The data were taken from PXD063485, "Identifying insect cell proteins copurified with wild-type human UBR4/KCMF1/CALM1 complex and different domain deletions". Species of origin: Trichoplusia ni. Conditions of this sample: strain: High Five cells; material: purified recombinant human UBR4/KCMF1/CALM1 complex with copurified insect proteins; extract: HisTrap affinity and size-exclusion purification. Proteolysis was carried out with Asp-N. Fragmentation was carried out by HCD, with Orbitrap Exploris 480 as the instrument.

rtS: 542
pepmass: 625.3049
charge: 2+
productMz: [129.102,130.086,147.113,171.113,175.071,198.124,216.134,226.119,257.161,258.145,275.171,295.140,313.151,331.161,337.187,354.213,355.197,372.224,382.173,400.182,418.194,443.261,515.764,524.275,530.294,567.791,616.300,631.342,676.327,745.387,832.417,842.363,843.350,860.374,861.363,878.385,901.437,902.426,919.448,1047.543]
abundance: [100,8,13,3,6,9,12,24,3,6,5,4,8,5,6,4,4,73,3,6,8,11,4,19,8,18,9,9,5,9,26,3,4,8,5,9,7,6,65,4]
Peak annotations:
* 129.102 = y1-H2O
* 130.086 = y1-NH3
* 147.113 = y1
* 175.071 = a2
* 198.124 = internal PQ-CO
* 216.134 = internal SK
* 226.119 = internal PQ
* 257.161 = y2-H2O
* 258.145 = y2-NH3
* 275.171 = y2
* 313.151 = b3-H2O
* 331.161 = b3
* 354.213 = y3-H2O
* 355.197 = y3-NH3
* 372.224 = y3
* 400.182 = b4-H2O
* 418.194 = b4
* 443.261 = y4
* 515.764 = y10-NH3²⁺
* 524.275 = y10²⁺
* 530.294 = y5
* 567.791 = y11²⁺
* 616.300 = prec-H2O²⁺
* 631.342 = y6
* 745.387 = y7
* 832.417 = y8
* 860.374 = b9-H2O
* 861.363 = b9-NH3
* 878.385 = b9
* 901.437 = y9-H2O
* 902.426 = y9-NH3
* 919.448 = y9
* 1047.543 = y10
Possible sequences:
* DSKSSNTSAPQK (99%)
Mods: none | Molecular formula: C49H84N16O22 | Share of listed intensity explained: 94% | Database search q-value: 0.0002 | Residues the ladder does not order: none